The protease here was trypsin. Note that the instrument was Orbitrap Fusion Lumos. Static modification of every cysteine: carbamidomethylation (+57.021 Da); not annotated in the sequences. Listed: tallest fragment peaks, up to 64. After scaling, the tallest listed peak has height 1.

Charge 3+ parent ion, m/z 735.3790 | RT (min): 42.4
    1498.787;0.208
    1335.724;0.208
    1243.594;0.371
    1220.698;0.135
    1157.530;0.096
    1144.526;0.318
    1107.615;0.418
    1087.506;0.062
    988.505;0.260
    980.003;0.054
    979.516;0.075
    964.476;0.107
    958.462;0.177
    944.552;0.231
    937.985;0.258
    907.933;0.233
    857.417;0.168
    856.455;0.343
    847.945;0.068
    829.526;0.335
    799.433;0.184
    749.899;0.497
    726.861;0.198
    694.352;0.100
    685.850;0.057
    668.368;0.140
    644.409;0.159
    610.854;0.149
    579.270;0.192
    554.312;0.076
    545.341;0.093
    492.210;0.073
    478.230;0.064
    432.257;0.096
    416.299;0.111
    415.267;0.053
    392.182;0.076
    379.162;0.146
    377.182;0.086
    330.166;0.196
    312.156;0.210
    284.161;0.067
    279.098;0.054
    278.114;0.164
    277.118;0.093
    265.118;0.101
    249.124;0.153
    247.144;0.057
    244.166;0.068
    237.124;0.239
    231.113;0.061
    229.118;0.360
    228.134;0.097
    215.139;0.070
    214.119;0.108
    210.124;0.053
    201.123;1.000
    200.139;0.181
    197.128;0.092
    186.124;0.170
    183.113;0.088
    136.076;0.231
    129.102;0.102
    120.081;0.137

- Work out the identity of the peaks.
  416.30 y3 +LRK | 545.34 y4 +E | 644.41 y5 +V | 829.53 y7 +GK | 415.27 y7++ | 944.55 y8 +D | 1107.62 y9 +Y | 554.31 y9++ | 1220.70 y10 +I | 610.85 y10++ | 1335.72 y11 +D | 668.37 y11++ | 1498.79 y12 +Y | 749.90 y12++ | 799.43 y13++ +V | 856.46 y14++ +N | 937.99 y15++ +Y | 988.51 y16++ +T | 229.12 b2 +DL | 330.17 b3 +T | 129.10 y1-H2O | 200.14 y3-NH3++ | 847.95 y14-NH3++ | 980.00 y16-NH3++ | 312.16 b3-H2O | 201.12 a2 | 186.12 internal GK | 197.13 internal LT-H2O | 214.12 internal NV | 215.14 internal LT | 237.12 internal TY-CO | 265.12 internal TY | 278.11 internal YN | 279.10 internal YD | 377.18 internal YNV | 379.16 internal TYN | 392.18 internal YDI | 478.23 internal TYNV | 492.21 internal NVYD | 136.08 imm(Y)

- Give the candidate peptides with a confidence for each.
  DLTYNVYDIYDGKVELRK [confident, 99%]
Another precursor seems to contribute: QVVGETYFDLSGR (2+), giving 228.13 b2 | 432.26 y4 | 694.35 y6 | 857.42 y7 | 958.46 y8 | 1087.51 y9 | 1144.53 y10 | 1243.59 y11